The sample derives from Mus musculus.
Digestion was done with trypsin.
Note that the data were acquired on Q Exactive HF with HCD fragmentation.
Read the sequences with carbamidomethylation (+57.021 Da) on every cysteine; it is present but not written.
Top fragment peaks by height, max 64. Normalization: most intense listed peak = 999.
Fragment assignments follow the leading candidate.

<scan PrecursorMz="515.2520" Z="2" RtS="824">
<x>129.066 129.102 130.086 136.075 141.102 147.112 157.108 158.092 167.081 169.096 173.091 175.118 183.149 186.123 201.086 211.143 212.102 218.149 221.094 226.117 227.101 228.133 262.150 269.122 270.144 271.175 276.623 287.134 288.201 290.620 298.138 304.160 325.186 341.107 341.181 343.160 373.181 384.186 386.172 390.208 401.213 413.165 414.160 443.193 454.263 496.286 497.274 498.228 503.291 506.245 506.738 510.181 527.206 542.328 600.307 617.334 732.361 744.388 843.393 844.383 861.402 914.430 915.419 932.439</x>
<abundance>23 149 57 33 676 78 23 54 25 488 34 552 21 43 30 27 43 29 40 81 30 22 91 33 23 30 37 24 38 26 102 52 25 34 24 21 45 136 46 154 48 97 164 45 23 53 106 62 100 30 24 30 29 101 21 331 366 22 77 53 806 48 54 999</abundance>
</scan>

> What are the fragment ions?
  932.44 y8
  861.40 y7
  141.10 a2
  175.12 y1
  169.10 b2
  732.36 y6
  617.33 y5
  390.21 y3
  298.14 b3
  503.29 y4
  413.17 b4
  262.15 y2
  843.39 y7-H2O
  158.09 y1-NH3
  915.42 y8-NH3
  844.38 y7-NH3
  914.43 y8-H2O
  373.18 y3-NH3
  173.09 int AE-CO
  201.09 int AE
  510.18 b5-NH3
  506.25 p-H2O^2
  527.21 b5
  506.74 p-NH3^2
  157.11 y1-H2O
  270.14 a3
  228.13 int NI
  600.31 y5-NH3
  343.16 int DNI

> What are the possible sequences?
PAEDNIQSR [99%]